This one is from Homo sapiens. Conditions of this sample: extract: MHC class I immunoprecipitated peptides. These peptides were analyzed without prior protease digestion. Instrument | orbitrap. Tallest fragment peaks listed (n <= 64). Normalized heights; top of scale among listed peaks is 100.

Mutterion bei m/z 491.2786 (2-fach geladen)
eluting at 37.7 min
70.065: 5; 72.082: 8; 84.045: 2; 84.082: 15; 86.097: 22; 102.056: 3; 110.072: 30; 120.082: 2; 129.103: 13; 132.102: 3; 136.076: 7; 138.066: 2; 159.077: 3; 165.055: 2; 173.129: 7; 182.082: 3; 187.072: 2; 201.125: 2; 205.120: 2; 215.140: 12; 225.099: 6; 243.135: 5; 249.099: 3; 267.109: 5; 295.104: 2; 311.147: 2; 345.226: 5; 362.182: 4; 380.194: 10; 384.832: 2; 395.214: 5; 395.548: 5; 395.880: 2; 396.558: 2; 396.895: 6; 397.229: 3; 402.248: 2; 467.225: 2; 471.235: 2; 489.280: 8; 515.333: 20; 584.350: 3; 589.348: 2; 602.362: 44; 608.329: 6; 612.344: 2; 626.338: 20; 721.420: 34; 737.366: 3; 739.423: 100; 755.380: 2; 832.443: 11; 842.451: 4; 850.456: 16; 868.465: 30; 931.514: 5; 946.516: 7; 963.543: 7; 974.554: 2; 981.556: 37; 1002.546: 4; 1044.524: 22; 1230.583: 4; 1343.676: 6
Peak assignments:
- y1 +I, 132.102
- y3 +GR, 345.226
- y5 +GI, 515.333
- y6 +S, 602.362
- y7 +H, 739.423
- y8 +E, 868.465
- b2 +LE, 243.135
- b3 +H, 380.194
- b4 +S, 467.225
- b8, 850.456
- y6-H2O, 584.350
- b3-H2O, 362.182
- b8-H2O, 832.443
- a2, 215.140
- precursor, 981.556
- internal HS, 225.099
- internal EH-H2O, 249.099
- internal EH, 267.109
- Imm-E-H2O, 84.045
- Imm-L/I, 86.097
- Imm-E, 102.056
- Imm-H, 110.072
Likeliest peptide: LEHSGIGRI (99%)
Mods: none; Theoretical neutral mass: 980.5403 Da; Intensity explained: 61%; Cleavages seen: 6 of 8; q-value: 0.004; Source protein: Serine/threonine-protein kinase mTOR (MTOR, P42345); Position in protein: 741-749; Protein's organism: Homo sapiens; Neutral mass: 980.543 Da; Residues the ladder does not order: G5-I6, G7-R8